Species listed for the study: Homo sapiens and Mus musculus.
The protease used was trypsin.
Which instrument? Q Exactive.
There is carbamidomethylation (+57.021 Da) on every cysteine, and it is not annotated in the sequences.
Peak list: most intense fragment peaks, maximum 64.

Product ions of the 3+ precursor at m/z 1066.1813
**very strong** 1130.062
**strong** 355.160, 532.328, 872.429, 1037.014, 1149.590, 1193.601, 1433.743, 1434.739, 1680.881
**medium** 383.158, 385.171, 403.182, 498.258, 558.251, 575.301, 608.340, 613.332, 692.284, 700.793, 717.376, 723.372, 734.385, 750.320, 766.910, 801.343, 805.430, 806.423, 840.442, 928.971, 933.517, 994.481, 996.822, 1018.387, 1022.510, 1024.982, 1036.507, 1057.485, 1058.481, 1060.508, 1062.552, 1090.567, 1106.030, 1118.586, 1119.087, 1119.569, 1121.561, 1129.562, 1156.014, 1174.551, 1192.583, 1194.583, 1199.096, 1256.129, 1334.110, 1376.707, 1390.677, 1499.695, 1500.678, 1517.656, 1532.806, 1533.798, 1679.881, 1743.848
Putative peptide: AKENDENCGPTTTVFVGNISEKASDMLIR
Confidence in the match: 0.99
Elemental formula: C133H218N38O49S2
Error: +1.4 ppm
From protein: RNA-binding protein 25 (RBM25, P49756)
Location: 76-104
Species: Homo sapiens
Order not shown by the fragments: A1-D5, E6-N7, P10-V14, N18-I19, S24-D25, M26-R29
Marked peaks:
mz,ion
532.328,y4
734.385,y6
805.430,y7
933.517,y8
1062.552,y9
1149.590,y10
575.301,y10++
1376.707,y12
1433.743,y13
717.376,y13++
1532.806,y14
766.910,y14++
1679.881,y15
840.442,y15++
1118.586,y21++
558.251,b5
801.343,b7
1018.387,b9
1517.656,b14
700.793,b13-H2O++
750.320,b14-H2O++
1060.508,precursor-NH3+++
1119.087,y21++ isotope
1434.739,y13 isotope
1533.798,y14 isotope
1680.881,y15 isotope